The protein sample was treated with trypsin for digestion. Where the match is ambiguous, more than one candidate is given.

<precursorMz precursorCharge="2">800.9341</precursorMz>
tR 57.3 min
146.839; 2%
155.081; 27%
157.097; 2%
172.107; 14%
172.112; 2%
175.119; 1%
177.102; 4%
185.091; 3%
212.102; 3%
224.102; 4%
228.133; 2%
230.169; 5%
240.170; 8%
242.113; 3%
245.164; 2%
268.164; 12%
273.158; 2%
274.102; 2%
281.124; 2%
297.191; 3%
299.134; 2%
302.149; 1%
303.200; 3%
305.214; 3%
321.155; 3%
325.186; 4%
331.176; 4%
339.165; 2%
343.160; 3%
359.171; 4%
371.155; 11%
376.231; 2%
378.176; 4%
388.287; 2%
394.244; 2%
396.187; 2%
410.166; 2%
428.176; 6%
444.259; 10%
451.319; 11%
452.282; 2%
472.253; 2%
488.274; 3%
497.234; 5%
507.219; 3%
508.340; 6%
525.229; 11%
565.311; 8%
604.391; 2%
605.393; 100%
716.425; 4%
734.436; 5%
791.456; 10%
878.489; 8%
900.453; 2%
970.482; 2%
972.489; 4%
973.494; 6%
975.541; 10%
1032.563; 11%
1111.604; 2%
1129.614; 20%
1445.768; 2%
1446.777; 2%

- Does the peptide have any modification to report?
  Yes, it is modified: a TMTpro tag on K14.

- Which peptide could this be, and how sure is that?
  #1 GFPGLPGPSGEPGK[TMTpro] (prob. 95%)
#2 GPFGLPGPSGEPGK[TMTpro] (prob. 5%)
The peaks leave doubt about the order of one residue pair.

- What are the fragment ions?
  155.08 -> int(PG), 157.10 -> int(PS-CO), 177.10 -> a(2), 185.09 -> int(PS), 224.10 -> int(GPS-H2O), 242.11 -> int(GPS), 268.16 -> int(PGL), 274.10 -> int(SGE), 299.13 -> int(GPSG), 302.15 -> b(3), 305.21 -> whole tag, 325.19 -> int(GLPG), 331.18 -> a(4), 339.17 -> int(PGPS), 359.17 -> b(4), 371.16 -> int(PSGE), 396.19 -> int(PGPSG), 444.26 -> a(5), 451.32 -> y(1), 472.25 -> b(5), 488.27 -> y(7)++, 508.34 -> y(2), 525.23 -> int(PGPSGE), 565.31 -> y(9)++, 605.39 -> y(3), 716.43 -> y(4)-H2O, 734.44 -> y(4), 791.46 -> y(5), 878.49 -> y(6), 975.54 -> y(7), 1032.56 -> y(8), 1111.60 -> y(9)-H2O, 1129.61 -> y(9)

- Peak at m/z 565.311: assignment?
  m/z: 565.311 | Ion: y(9)++ | Description: the last 9 residues (PGPSGEPGK), charge 2+

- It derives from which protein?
  Collagen alpha-1(II) chain (COL2A1, P02458), residues 993 to 1006; the same sequence is also encoded elsewhere (other genes: 1).

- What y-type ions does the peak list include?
  y1, y2, y3, y4, y5, y6, y7, y8 and y9.

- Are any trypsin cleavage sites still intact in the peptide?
  Zero.